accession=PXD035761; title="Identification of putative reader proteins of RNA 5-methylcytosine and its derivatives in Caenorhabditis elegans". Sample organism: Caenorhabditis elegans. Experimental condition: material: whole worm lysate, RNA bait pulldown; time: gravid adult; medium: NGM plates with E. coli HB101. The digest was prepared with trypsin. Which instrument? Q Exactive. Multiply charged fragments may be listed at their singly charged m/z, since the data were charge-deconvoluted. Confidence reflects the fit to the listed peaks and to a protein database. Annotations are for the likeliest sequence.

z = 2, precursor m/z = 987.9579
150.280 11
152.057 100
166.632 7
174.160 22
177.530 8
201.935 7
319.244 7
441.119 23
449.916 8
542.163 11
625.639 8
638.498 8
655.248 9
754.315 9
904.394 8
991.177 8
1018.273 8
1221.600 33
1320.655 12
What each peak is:
y13: 1221.600
y14 +V: 1320.655
b3 +[+27.9949]-C[+57.0215]HD: 441.119
b4 +T: 542.163
b5 +L: 655.248
b6 +V: 754.315
Peptide call: [+27.9949]-C[+57.0215]HDTLVVDTATAAATSGEK, 40%